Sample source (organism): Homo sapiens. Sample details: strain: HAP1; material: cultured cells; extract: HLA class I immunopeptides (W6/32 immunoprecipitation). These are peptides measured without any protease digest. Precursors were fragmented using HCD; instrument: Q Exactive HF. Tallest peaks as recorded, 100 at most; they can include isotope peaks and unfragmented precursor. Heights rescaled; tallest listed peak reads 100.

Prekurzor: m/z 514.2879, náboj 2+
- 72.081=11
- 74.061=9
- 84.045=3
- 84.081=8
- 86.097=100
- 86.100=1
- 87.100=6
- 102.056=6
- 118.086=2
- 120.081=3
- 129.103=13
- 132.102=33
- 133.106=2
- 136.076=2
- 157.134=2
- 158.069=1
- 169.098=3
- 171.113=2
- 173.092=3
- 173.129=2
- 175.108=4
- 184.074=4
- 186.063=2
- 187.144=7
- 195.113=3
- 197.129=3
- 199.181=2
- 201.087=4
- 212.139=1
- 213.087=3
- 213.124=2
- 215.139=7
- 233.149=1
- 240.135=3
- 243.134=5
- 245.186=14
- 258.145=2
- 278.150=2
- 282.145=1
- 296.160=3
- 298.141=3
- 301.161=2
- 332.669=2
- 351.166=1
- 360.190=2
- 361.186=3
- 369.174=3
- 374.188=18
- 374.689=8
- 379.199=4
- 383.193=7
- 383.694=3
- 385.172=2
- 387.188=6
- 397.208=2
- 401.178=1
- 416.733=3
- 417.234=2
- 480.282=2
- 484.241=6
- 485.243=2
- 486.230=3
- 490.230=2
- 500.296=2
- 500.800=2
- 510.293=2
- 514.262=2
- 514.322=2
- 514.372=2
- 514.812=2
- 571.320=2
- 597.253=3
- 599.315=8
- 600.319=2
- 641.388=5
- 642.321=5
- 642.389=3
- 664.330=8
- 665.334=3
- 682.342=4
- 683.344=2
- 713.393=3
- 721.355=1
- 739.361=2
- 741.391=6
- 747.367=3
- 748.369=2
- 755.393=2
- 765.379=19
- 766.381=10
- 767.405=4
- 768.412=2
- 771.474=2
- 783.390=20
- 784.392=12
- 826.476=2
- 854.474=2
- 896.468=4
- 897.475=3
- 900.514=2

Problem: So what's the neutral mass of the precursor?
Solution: First m/z − 1.00728, then × 2: 1026.561 Da.

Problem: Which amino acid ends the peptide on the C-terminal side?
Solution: Leucine or isoleucine (L/I)

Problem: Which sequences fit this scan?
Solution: KEEPPTTLL (confidence 95%) / EKEPPTTLL (confidence 5%)
The fragments do not clearly separate these candidates.

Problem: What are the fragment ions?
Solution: 132.102 y1, 245.186 y2, 641.388 y6, 258.145 b2, 387.188 b3, 484.241 b4, 682.342 b6, 783.390 b7, 896.468 b8, 240.135 b2-H2O, 369.174 b3-H2O, 282.145 b5-H2O++, 664.330 b6-H2O, 332.669 b6-H2O++, 765.379 b7-H2O, 383.193 b7-H2O++, 755.393 a7, 187.144 int(TL-CO), 195.113 int(PP), 197.129 int(TL-H2O), 215.139 int(TL), 278.150 int(PPT-H2O), 296.160 int(PPT), 397.208 int(PPTT), 510.293 int(PPTTL), 74.061 imm T, 84.045 imm E-H2O, 84.081 imm K-NH3, 86.097 imm L/I, 102.056 imm E, 87.100 imm L/I M+1, 133.106 y1 M+1, 383.694 b7-H2O++ M+1, 485.243 b4 M+1, 642.389 y6 M+1, 665.334 b6-H2O M+1, 683.344 b6 M+1, 766.381 b7-H2O M+1, 784.392 b7 M+1, 897.475 b8 M+1

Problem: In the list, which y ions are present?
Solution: y1, y2 and y6.

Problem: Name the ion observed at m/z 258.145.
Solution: The peak at m/z 258.145 comes from b2, that is, the first 2 residues (KE), charge 1+.